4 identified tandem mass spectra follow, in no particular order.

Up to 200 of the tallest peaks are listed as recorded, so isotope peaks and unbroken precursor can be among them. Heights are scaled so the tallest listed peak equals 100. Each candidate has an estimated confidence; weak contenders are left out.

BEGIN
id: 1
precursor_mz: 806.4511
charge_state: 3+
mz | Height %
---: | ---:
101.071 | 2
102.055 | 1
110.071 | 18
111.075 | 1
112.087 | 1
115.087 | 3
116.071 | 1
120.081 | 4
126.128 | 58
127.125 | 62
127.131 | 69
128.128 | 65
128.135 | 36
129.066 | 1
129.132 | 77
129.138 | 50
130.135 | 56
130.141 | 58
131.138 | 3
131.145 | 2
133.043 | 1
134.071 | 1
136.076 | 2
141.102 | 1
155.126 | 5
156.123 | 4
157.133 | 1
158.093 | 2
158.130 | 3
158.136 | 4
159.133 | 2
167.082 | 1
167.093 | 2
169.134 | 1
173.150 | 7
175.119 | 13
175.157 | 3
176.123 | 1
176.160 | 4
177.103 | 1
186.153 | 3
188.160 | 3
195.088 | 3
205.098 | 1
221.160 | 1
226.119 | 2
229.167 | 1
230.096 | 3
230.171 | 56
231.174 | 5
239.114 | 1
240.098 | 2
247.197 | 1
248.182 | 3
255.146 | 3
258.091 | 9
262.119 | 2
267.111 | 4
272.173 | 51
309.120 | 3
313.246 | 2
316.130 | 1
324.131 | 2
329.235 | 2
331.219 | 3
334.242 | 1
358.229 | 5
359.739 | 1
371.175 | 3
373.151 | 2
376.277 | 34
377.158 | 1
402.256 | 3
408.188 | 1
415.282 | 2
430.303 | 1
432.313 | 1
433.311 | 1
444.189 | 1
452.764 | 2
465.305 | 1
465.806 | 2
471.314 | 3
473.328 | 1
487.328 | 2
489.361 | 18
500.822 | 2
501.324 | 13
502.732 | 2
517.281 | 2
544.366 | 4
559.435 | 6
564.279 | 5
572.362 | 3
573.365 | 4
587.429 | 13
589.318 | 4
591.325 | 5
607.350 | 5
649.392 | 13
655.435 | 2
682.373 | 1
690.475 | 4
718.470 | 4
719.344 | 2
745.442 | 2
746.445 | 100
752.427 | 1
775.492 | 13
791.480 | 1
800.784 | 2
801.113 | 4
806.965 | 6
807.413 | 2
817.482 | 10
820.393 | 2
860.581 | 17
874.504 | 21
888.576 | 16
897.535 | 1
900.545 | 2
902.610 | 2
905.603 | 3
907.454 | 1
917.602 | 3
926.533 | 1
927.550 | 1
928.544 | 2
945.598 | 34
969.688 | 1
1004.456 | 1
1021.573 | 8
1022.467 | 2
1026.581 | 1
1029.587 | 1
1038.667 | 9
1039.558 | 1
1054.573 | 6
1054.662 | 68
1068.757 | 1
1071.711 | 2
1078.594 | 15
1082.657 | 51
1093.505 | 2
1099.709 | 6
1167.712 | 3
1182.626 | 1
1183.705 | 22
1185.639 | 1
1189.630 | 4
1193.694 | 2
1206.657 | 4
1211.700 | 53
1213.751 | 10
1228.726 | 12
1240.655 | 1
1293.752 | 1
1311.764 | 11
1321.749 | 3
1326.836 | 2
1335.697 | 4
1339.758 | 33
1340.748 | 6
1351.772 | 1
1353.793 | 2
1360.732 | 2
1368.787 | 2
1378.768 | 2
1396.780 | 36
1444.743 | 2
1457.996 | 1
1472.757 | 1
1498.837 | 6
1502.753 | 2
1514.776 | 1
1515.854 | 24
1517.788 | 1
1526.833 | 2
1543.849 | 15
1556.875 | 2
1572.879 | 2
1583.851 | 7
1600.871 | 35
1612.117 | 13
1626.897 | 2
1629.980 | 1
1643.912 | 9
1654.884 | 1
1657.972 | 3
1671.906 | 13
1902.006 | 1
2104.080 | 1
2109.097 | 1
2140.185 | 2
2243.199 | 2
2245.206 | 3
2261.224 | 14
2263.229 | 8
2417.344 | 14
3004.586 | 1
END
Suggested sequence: (+229.16)-K(+229.16)MGLGHEQGFGAPC(+57.02)LK(+229.16) (confidence 99%)
Error: -0.5 ppm | Precursor neutral mass: 2416.331 Da
Fragment assignments: Q immonium 101.071, E immonium 102.055, H immonium 110.071, H immonium M+1 111.075, F immonium 120.081, reporter ion 126.128, reporter ion 127.125, reporter ion 127.131, reporter ion 128.128, reporter ion 128.135, GA internal 129.066, reporter ion 129.132, reporter ion 129.138, reporter ion 130.135, reporter ion 130.141, reporter ion 131.138, reporter ion 131.145, C(cam) immonium 133.043, GH-CO internal 167.093, GF-CO internal 177.103, GH internal 195.088, GF internal 205.098, GAP internal 226.119, PC(+57.02)-CO internal 230.096, intact tag 230.171, intact tag M+1 231.174, HE-CO internal 239.114, PC(+57.02) internal 258.091, GFG internal 262.119, HE internal 267.111, GHE internal 324.131, b2(2+) 359.739, PC(+57.02)L internal 371.175, y1 376.277, y2 489.361, a1 559.435, b1 587.429, y3 649.392, a2 690.475, b2 718.470, y4 746.445, b3 775.492, precursor-NH3(3+) 800.784, precursor-NH3(3+) M+1 801.113, y5 817.482, a4 860.581, y6 874.504, b4 888.576, y15-NH3(2+) 907.454, a5 917.602, b5 945.598, y7 1021.573, a6 1054.662, y8 1078.594, b6 1082.657, a7 1183.705, y9-NH3 1189.630, b7-H2O 1193.694, y9 1206.657, b7 1211.700, a8 1311.764, b8-H2O 1321.749, y10 1335.697, b8 1339.758, a9 1368.787, b9-H2O 1378.768, b9 1396.780, y11 1472.757, a10 1515.854, b10-NH3 1526.833, b10 1543.849, a11 1572.879, b11-NH3 1583.851, b11 1600.871, a12 1643.912, b12-NH3 1654.884, b12 1671.906, precursor 2417.344

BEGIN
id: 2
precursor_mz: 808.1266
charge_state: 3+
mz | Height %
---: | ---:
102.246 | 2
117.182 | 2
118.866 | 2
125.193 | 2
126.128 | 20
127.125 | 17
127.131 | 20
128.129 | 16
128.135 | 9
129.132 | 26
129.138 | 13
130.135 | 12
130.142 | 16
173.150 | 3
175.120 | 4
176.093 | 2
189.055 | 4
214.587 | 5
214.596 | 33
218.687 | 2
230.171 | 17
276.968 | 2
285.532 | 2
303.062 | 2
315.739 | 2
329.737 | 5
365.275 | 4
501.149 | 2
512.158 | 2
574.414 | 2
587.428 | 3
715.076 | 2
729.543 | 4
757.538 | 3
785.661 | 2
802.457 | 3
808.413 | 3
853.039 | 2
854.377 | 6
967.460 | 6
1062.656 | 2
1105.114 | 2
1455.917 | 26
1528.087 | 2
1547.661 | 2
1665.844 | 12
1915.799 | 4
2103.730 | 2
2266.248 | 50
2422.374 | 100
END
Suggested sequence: (+229.16)-K(+229.16)AVPK(+229.16)EDIYSGGGGGGSR (confidence 90%)
Error: -0.2 ppm | Precursor neutral mass: 2421.358 Da
Fragment assignments: reporter ion 126.128, reporter ion 127.125, reporter ion 127.131, reporter ion 128.129, reporter ion 128.135, reporter ion 129.132, reporter ion 129.138, reporter ion 130.135, reporter ion 130.142, y1 175.120, intact tag 230.171, b2(2+) 329.737, b1 587.428, a3 729.543, b3 757.538, precursor-NH3(3+) 802.457, y10 854.377, y11 967.460, b7 1455.917, y15 1665.844, precursor 2422.374

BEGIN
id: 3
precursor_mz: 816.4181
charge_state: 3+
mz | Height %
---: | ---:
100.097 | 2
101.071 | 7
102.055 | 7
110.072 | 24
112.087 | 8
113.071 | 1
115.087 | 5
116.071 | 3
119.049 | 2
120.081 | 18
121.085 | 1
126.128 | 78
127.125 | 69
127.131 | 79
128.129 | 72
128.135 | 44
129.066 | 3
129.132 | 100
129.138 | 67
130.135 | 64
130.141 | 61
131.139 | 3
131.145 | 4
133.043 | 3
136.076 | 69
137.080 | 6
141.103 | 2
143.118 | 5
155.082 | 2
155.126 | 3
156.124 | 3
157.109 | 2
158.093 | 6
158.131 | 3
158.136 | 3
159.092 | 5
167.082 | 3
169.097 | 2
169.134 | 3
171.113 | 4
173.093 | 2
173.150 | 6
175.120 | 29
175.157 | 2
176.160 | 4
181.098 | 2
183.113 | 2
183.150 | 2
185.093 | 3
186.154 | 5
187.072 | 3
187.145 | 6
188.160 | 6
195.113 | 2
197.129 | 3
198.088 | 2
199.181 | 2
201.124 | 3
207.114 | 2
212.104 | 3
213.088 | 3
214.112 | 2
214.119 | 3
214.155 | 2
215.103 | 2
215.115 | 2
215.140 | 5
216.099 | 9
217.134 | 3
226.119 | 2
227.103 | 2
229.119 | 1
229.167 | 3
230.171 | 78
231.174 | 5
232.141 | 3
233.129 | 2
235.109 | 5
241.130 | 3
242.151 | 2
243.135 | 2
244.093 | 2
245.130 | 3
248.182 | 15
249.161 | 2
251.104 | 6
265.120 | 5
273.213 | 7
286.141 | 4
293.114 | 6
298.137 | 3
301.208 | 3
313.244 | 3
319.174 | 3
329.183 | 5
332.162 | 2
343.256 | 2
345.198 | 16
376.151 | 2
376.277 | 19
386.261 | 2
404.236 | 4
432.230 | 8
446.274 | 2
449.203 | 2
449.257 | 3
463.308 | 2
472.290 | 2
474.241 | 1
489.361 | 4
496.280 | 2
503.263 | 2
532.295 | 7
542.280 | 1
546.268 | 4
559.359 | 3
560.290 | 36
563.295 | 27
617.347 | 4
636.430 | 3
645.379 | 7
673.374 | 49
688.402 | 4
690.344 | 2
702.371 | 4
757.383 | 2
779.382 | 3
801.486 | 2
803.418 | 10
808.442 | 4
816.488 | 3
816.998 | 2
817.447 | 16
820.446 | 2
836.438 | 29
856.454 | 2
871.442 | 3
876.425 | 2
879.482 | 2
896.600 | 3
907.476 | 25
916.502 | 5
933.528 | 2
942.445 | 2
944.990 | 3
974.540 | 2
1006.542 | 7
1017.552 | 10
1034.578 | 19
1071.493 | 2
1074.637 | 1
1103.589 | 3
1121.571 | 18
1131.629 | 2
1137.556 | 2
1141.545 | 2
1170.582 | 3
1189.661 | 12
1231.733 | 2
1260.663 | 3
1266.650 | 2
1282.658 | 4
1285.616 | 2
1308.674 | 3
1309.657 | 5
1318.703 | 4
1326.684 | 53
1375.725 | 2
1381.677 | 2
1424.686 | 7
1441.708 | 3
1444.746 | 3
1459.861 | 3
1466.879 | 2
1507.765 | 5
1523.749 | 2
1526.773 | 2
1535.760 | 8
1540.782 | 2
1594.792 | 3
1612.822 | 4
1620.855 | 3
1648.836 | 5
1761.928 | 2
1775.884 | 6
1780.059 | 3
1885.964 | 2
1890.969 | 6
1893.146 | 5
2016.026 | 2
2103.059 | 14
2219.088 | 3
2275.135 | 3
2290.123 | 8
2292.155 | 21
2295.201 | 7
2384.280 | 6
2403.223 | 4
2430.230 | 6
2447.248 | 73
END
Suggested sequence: (+229.16)-DSQLYAVDYETLTRPFSGR (confidence 99%)
Error: -0.3 ppm | Precursor neutral mass: 2446.232 Da
Fragment assignments: Q immonium 101.071, E immonium 102.055, R-NH3 immonium 112.087, F immonium 120.081, F immonium M+1 121.085, reporter ion 126.128, reporter ion 127.125, reporter ion 127.131, reporter ion 128.129, reporter ion 128.135, reporter ion 129.132, reporter ion 129.138, reporter ion 130.135, reporter ion 130.141, reporter ion 131.139, reporter ion 131.145, Y immonium 136.076, Y immonium M+1 137.080, AV-CO internal 143.118, y1-H2O 157.109, y1-NH3 158.093, AV internal 171.113, y1 175.120, TL-CO internal 187.145, TL-H2O internal 197.129, SQ-H2O internal 198.088, YA-CO internal 207.114, QL-CO internal 214.155, VD internal 215.103, TL internal 215.140, SQ internal 216.099, PF-CO internal 217.134, intact tag 230.171, intact tag M+1 231.174, y2 232.141, YA internal 235.109, QL internal 242.151, PF internal 245.130, YE-CO internal 265.120, AVD internal 286.141, YE internal 293.114, y3 319.174, SQL internal 329.183, PFS internal 332.162, b1 345.198, a2 404.236, b2 432.230, YAVD internal 449.203, TLTR internal 472.290, a3 532.295, b3-H2O 542.280, y5-NH3 546.268, b3 560.290, y5 563.295, a4 645.379, b4 673.374, y6-NH3 702.371, y7-NH3 803.418, a5 808.442, y7 820.446, b5 836.438, a6 879.482, b6 907.476, y8-NH3 916.502, y8 933.528, b7 1006.542, y9-NH3 1017.552, y9 1034.578, b8 1121.571, y11-H2O 1308.674, y11-NH3 1309.657, y11 1326.684, y12-NH3 1424.686, y12 1441.708, y13-NH3 1523.749, y13 1540.782, y14-NH3 1594.792, y17 2016.026, y18 2103.059, precursor 2447.248

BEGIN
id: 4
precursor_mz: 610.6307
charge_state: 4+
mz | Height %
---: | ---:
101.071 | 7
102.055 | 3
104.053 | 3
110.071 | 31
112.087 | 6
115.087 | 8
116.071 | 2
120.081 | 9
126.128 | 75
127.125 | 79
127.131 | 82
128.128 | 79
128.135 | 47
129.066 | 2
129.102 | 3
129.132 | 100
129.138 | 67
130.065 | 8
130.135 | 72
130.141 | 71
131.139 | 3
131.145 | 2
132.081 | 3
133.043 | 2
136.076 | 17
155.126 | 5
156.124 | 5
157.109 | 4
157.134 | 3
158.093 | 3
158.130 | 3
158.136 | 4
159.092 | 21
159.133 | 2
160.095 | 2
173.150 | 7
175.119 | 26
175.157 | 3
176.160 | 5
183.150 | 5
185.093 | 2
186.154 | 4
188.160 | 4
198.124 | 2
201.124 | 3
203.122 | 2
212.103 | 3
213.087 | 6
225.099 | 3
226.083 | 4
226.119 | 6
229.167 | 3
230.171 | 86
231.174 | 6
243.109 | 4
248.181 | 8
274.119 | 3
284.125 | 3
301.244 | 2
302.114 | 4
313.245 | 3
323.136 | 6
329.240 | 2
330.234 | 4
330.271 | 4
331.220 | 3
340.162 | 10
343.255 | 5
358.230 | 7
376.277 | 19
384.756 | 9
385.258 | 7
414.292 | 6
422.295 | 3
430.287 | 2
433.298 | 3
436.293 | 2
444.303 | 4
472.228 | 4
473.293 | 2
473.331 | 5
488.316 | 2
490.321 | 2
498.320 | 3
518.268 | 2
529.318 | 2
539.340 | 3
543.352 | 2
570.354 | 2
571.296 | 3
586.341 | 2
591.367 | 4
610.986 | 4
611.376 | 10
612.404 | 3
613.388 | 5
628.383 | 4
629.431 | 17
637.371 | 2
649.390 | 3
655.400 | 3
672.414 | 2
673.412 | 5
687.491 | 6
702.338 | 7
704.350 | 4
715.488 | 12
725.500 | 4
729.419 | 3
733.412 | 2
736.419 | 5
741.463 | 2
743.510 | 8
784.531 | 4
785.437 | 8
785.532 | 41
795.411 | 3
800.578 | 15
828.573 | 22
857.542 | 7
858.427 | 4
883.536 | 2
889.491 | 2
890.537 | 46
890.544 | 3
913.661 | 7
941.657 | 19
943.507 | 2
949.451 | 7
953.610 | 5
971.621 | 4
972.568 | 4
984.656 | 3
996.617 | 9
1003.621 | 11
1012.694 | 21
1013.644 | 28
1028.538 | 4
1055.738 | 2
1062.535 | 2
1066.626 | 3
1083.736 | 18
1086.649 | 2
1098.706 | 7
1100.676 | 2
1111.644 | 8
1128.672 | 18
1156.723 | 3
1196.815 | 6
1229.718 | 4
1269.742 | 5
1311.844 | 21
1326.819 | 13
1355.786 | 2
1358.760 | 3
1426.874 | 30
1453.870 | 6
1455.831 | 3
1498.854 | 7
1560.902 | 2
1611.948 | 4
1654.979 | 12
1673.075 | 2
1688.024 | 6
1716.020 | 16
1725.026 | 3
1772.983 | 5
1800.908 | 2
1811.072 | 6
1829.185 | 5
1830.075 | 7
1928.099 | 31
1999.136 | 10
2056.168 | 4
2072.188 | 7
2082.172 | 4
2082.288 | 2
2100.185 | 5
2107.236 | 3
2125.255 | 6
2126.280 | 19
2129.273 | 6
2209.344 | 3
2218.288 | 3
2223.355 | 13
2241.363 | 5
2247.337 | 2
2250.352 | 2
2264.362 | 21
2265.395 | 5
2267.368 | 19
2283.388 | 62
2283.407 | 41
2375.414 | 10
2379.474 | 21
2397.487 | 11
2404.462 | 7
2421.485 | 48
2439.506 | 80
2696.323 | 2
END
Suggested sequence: (+229.16)-QK(+229.16)LLAAIDDIDRPK(+229.16)R (confidence 99%)
Error: -0.2 ppm | Precursor neutral mass: 2438.494 Da
Fragment assignments: Q immonium 101.071, R-NH3 immonium 112.087, reporter ion 126.128, reporter ion 127.125, reporter ion 127.131, reporter ion 128.128, reporter ion 128.135, reporter ion 129.132, reporter ion 129.138, reporter ion 130.135, reporter ion 130.141, reporter ion 131.139, reporter ion 131.145, y1-H2O 157.109, y1-NH3 158.093, y1 175.119, intact tag 230.171, intact tag M+1 231.174, a1 330.234, b1 358.230, y4-NH3(2+) 384.756, y4-NH3(2+) M+1 385.258, y6-H2O(2+) 498.320, y3-NH3 612.404, y3 629.431, a2 687.491, b2 715.488, y4 785.532, a3 800.578, b3 828.573, y5-NH3 883.536, a4 913.661, b4 941.657, y6-NH3 996.617, b5 1012.694, y6 1013.644, a6 1055.738, b6 1083.736, y7-NH3 1111.644, y7 1128.672, b7 1196.815, b8 1311.844, b9 1426.874, y11 1498.854, y12 1611.948, b11 1654.979, y13 1725.026, b12 1811.072, y14 2082.288, b14 2265.395, precursor 2439.506

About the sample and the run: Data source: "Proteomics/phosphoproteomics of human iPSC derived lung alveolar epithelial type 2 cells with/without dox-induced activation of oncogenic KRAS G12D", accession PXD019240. The sample was taken from Homo sapiens. The digesting enzyme was trypsin. Tandem mass spectra were obtained on Q Exactive HF-X. Note that fragments of known charge are reported as if singly charged.